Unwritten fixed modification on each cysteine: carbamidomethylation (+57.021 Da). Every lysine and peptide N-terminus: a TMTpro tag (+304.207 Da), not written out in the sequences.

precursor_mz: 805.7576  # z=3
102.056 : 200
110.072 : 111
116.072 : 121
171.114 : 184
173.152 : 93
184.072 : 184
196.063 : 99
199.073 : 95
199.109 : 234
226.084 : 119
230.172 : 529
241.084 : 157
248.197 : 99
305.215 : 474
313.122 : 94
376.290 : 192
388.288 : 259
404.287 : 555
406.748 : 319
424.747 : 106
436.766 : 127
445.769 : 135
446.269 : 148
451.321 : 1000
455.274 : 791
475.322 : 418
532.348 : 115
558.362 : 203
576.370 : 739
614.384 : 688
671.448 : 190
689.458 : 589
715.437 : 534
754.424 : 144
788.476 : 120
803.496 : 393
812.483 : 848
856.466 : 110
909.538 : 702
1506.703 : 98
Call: VATLNSEEENDPPTYK
Probability correct: 99%
Calculated monoisotopic mass: 2414.2462 Da
Bonds covered: 10 of 15
Measured neutral mass: 2414.251 Da
Order not shown by the fragments: S6-D11
Ion assignments: 451.321 y1, 614.384 y2, 715.437 y3, 812.483 y4, 406.748 y4²⁺, 909.538 y5, 455.274 y5²⁺, 404.287 b1, 475.322 b2, 576.370 b3, 689.458 b4, 803.496 b5, 446.269 y5-H2O²⁺, 558.362 b3-H2O, 671.448 b4-H2O, 376.290 a1, 171.114 int. PT-CO, 199.109 int. PT, 102.056 imm(E), 305.215 intact tag

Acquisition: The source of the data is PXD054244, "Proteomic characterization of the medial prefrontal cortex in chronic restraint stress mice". Organism of origin: Mus musculus. Sample details: material: medial prefrontal cortex. Proteolytic enzyme: trypsin. Instrument for these spectra: Orbitrap Fusion Lumos.